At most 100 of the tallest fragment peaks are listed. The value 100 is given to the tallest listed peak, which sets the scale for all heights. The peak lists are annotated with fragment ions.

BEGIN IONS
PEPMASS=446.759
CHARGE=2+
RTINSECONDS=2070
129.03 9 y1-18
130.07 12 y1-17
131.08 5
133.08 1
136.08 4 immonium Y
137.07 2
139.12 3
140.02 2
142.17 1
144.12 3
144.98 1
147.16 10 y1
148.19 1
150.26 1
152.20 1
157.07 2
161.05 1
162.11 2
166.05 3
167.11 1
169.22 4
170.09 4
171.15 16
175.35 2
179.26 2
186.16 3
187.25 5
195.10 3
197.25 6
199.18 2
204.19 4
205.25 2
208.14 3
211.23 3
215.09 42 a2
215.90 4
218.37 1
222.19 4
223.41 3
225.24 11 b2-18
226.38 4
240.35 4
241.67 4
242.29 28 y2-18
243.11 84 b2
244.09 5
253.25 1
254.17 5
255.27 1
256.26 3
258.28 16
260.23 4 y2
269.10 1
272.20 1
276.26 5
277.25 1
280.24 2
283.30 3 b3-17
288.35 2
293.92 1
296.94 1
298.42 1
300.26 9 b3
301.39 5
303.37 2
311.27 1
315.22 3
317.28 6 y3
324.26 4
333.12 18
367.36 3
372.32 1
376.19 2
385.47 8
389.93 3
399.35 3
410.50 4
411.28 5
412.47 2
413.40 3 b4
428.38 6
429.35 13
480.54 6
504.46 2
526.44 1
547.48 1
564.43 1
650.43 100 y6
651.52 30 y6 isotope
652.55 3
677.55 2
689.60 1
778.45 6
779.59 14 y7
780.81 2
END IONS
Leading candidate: IQ(+0.98)GLYGIK
Match probability: 95%
Close rivals: none
PTMs: deamidation on Q2
Calculated mass: 891.5066 Da
Intensity explained: 58%
Bonds covered: 7 of 7
Measured neutral mass: 891.503 Da
Order not fixed by the main ion series: none

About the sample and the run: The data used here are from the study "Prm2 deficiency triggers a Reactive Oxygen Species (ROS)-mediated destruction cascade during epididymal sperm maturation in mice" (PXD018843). The biological material was derived from Mus musculus. The study asks how loss of protamine 2 causes secondary sperm defects in mice. Epididymal sperm proteomes of Prm2-deficient, heterozygous and wild-type males were compared by label-free quantitative proteomics. Digestion: trypsin. Fragmentation by CID; spectra measured on LTQ Orbitrap Elite. The fragment scans are low resolution (about ±0.5 m/z).